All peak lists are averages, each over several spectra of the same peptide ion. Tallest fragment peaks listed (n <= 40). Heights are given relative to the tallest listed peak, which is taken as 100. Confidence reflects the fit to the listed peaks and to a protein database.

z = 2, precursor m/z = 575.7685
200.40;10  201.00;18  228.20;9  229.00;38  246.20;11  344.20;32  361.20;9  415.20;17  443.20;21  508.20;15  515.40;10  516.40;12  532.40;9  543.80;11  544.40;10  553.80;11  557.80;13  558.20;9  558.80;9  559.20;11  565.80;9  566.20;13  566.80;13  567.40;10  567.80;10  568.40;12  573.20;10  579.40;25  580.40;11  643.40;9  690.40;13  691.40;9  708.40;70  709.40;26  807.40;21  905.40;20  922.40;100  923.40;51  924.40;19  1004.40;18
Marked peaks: 246.20 is y2 +VK; 361.20 is y3 +D; 508.20 is y4 +M[Oxidation]; 579.40 is y5 +A; 708.40 is y6 +E; 807.40 is y7 +V; 922.40 is y8 +D; 229.00 is b2 +VE; 344.20 is b3 +D; 443.20 is b4 +V; 643.40 is b6 +EA; 905.40 is b8 +M[Oxidation]D; 1004.40 is b9 +V; 228.20 is y2-H2O; 415.20 is a4; 566.80 is p-H2O²⁺; 580.40 is y5 isotope; 709.40 is y6 isotope; 923.40 is y8 isotope
Sequence: VEDVEAM[Oxidation]DVK (0.99)
Mods: oxidation on M7 | Theoretical neutral mass: 1149.5224 Da | Intensity explained: 68% | Bonds covered: 8 of 9 | Order not shown by the fragments: V1-E2

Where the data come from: Derived from Danio rerio. Fragmentation mode: CID. Low-resolution MS/MS; allow 0.5 m/z on fragment masses.